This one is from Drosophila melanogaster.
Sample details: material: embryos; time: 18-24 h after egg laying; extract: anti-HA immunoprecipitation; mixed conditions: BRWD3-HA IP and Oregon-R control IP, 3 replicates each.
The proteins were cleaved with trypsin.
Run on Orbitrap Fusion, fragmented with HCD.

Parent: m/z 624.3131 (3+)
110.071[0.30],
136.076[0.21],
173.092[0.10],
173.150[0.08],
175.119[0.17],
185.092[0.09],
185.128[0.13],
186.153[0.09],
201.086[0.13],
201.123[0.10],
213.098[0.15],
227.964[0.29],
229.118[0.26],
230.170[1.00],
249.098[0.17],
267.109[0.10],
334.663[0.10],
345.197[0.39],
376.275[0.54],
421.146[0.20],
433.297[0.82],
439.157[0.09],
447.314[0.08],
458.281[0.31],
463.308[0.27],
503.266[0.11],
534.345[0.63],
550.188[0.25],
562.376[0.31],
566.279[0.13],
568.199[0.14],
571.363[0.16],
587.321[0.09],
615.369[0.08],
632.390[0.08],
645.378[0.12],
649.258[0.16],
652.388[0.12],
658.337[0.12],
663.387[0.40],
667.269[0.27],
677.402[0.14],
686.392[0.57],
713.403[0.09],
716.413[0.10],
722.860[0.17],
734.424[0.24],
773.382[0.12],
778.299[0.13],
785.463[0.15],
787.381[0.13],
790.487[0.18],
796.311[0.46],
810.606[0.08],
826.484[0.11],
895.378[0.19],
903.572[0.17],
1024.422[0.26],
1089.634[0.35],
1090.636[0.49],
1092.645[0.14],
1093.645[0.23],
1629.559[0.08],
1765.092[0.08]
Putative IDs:
1. EHGDEVEVELAETGK[TMT6plex] | 0.99
Chemical formula: C76[13C]4H128N19[15N]O31; Monoisotopic mass: 1869.9159 Da; Matched intensity: 47%; Measured neutral mass: 1869.917 Da; Order not shown by the fragments: E1-H2, G3-D4
Annotation: y1 376.275 | y2 433.297 | y3 534.345 | y4 663.387 | y5 734.424 | b2 267.109 | b4 439.157 | b5 568.199 | b6 667.269 | b7 796.311 | b8 895.378 | b9 1024.422 | y4-H2O 645.378 | y5-H2O 716.413 | b2-H2O 249.098 | b4-H2O 421.146 | b5-H2O 550.188 | b6-H2O 649.258 | b7-H2O 778.299 | imm(H) 110.071 | cleaved tag 230.170